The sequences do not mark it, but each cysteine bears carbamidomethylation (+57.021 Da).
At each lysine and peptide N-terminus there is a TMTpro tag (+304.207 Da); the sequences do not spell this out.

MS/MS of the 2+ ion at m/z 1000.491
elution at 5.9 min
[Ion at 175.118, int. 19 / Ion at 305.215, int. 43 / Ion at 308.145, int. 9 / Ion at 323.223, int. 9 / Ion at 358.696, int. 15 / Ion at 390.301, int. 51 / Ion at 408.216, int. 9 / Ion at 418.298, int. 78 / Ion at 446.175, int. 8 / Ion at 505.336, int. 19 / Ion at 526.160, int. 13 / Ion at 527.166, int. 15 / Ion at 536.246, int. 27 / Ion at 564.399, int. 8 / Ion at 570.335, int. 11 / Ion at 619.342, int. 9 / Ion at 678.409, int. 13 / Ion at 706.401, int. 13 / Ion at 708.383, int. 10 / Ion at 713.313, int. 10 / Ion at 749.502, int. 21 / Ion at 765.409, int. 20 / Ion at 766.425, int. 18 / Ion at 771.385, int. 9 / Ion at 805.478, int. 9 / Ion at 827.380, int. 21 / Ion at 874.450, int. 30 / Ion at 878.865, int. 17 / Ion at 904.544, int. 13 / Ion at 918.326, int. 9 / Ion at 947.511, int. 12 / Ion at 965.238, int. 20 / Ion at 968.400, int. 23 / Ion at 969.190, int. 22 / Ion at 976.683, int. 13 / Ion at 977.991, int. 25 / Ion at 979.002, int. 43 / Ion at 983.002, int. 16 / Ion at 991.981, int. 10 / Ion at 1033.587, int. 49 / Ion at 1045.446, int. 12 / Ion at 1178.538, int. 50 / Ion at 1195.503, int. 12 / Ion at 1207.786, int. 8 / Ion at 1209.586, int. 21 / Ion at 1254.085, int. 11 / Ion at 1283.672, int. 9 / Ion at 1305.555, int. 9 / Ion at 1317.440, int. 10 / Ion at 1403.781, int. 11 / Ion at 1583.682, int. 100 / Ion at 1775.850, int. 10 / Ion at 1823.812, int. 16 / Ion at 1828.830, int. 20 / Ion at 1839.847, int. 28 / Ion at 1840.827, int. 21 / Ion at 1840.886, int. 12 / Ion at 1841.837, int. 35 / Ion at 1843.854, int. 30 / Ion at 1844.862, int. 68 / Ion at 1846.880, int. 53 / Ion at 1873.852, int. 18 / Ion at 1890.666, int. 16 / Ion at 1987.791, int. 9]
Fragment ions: 175.118 = y1, 536.246 = y4, 1195.503 = y10, 418.298 = b1, 505.336 = b2, 706.401 = b5, 805.478 = b6, 904.544 = b7, 1033.587 = b8, 390.301 = a1, 678.409 = a5, 991.981 = precursor-NH3++, 305.215 = intact tag
Likeliest peptide: ISGGSVVEMQGDEMTR
Estimated probability: 99%
PTMs: only the fixed ones
Elemental formula: C75[13C]7H139N21[15N]2O30S2
Calculated monoisotopic mass: 1998.9675 Da
Matched intensity: 26%
Backbone bonds with an ion: 8 of 15
Protein: Isocitrate dehydrogenase [NADP] cytoplasmic (IDH1, O75874)
Location: 5-20
Taxon: Homo sapiens

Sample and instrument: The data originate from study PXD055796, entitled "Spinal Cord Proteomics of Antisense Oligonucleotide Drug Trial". The sample analysed here came from Homo sapiens. Conditions of this sample: run type: fraction series; material: spinal cord tissue; extract: high-pH reversed-phase peptide fraction; fraction: 57. Protease: trypsin. Spectra were recorded on Orbitrap Astral using HCD fragmentation.